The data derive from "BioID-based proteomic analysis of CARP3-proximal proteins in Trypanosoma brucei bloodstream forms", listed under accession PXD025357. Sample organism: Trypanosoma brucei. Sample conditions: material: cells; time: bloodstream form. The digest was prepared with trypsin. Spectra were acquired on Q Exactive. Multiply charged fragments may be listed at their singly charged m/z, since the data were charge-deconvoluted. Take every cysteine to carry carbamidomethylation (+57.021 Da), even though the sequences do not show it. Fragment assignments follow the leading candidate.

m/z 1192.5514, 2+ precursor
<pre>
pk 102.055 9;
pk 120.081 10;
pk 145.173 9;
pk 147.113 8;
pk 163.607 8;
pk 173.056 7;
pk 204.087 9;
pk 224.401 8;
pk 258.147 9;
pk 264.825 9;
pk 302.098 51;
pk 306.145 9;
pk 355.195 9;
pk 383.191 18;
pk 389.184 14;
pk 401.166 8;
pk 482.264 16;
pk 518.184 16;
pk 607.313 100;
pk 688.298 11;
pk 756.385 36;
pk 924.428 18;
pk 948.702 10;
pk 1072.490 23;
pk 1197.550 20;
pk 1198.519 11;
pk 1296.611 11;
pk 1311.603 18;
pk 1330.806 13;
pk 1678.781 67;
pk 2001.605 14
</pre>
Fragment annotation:
- 147.113: y_1 +K
- 607.313: y_5
- 924.428: y_8 +TTD
- 173.056: b_2 +DG
- 302.098: b_3 +E
- 401.166: b_4 +V
- 258.147: y_2-H2O
- 383.191: internal-PGDI
- 482.264: internal-PGDIV
- 102.055: E immonium
- 120.081: F immonium
Top candidate: DGEVTFAPGDIVCVTTDPAYEK (fairly confident)
Mods: only the fixed ones; Molecular formula: C104H158N24O38S; Calculated mass: 2383.0890 Da; Backbone bonds with an ion: 6 of 21; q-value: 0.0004; Protein: Pyruvate kinase 2 (PYK2, P30616); Location: 97-118; Taxon: Trypanosoma brucei; Residues whose order the peaks leave open: D1-G2, T5-V14, T15-D17, P18-E21